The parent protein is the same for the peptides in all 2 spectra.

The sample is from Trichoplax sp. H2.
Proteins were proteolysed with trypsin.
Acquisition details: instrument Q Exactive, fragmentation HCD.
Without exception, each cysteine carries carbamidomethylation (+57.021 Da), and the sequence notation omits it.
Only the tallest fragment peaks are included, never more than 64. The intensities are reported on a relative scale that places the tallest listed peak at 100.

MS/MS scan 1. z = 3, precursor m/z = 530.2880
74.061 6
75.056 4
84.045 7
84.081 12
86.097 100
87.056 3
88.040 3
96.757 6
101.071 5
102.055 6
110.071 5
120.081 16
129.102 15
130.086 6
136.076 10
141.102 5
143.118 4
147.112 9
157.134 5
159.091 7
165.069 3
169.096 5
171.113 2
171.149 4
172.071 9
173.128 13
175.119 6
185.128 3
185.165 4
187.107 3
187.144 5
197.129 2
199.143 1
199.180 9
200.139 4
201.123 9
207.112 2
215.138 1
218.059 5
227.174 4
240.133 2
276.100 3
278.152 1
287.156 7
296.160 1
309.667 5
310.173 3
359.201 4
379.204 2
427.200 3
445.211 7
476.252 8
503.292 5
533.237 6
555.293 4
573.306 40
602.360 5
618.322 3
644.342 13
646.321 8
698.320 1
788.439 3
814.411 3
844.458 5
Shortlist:
- M[Oxidation]QKEIVSLAPPTMK (almost certain, 99%)
Assigned peaks: y1 +K (147.11), y1(2+) (74.06), y2 +M (278.15), y3 +T (379.20), y4 +P (476.25), y5 +P (573.31), y5(2+) (287.16), y6 +A (644.34), y8 +SL (844.46), b2 +M[Oxidation]Q (276.10), b4 +KE (533.24), b5 +I (646.32), y1-18 (129.10), y1-17 (130.09), y5-18 (555.29), b7-18 (814.41), a5 (618.32), internal AP-28 (141.10), internal LA-28 (157.13), internal AP (169.10), internal SL-28 (173.13), internal LA (185.13), internal VS (187.11), internal SL (201.12), internal PPT (296.16), internal PPTM (427.20), immonium E-18 (84.05), immonium K-17 (84.08), immonium L/I (86.10), immonium Q (101.07), immonium E (102.06)

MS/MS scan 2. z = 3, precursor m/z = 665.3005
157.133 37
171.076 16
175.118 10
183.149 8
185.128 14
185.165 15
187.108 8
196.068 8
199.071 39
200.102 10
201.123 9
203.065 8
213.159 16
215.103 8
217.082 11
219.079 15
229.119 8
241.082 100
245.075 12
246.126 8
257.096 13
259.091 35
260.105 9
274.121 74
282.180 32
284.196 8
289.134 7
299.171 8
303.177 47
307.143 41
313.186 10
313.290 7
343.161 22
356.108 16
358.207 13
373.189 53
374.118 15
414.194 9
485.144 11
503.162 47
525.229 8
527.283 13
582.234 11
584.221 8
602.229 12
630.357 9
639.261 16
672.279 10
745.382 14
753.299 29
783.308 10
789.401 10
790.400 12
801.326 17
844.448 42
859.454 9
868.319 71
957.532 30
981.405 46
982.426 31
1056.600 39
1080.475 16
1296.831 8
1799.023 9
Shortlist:
- [Acetyl]-SEEDVQALVIDNGSGMCK (highly likely, 95%)
Assigned peaks: y2 +CK (307.14), y5 +SGM (582.23), y6 +G (639.26), y7 +N (753.30), y8 +D (868.32), y9 +I (981.41), y10 +V (1080.48), b2 +[Acetyl]-SE (259.09), b4 +ED (503.16), b5 +V (602.23), b7 +QA (801.33), y2-18 (289.13), b2-18 (241.08), b4-18 (485.14), b5-18 (584.22), b7-18 (783.31), internal ALV (284.20), internal VQA (299.17), internal QAL (313.19), internal DVQ (343.16), internal EED-18 (356.11), internal EED (374.12), internal DVQA (414.19)
Further peaks fit a co-eluting peptide: LCVIVDVIDQR (2+, m/z 665.37): y1 (175.12), b2 (274.12), y2 (303.18), b3 (373.19), y5 (630.36), y6 (745.38), y7 (844.45), y8 (957.53), y9 (1056.60)

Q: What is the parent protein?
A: Actin (actin, Q7YTV5, Trichoplax adhaerens).

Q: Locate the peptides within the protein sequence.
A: SEEDVQALVIDNGSGMCK (2-19), MQKEIVSLAPPTMK (314-327).

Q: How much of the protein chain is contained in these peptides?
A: 32 of 376 residues (9%).